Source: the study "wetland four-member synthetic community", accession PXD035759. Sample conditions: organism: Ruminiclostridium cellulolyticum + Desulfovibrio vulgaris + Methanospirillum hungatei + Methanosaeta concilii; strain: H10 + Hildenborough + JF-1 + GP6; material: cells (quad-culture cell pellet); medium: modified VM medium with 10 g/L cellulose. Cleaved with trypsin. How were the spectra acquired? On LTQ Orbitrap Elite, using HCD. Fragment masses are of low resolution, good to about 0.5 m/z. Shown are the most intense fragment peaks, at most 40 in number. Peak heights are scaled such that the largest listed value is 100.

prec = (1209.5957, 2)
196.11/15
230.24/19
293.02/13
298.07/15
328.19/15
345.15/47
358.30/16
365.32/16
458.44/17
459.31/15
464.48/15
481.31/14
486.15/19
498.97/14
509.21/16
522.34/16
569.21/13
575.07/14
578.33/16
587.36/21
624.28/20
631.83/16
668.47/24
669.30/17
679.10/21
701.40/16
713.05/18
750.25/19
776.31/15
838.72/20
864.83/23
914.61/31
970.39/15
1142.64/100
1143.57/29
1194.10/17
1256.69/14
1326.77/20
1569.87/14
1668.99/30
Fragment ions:
230.24  b2+
328.19  b3-NH3+
345.15  b3+
365.32  y3+
458.44  b4+
464.48  y4+
569.21  b5-H2O+
587.36  b5+
668.47  y6+
1142.64  y10+
1143.57  y10+ 13C
1326.77  y12+
1569.87  y14+
1668.99  y15+
Sequences that fit:
1) TQDIEYVNEALPDYVGFVFAK, probability 99%
Modified residues: none
Calculated mass: 2417.1791 Da
Matched intensity: 46%
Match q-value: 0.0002
From protein: N-(5'-phosphoribosyl)anthranilate isomerase (trpF, B8I0V1)
Order taken from the database: T1-Q2, N8-E9, A10-L11, P12-V15, G16-F17, F19-K21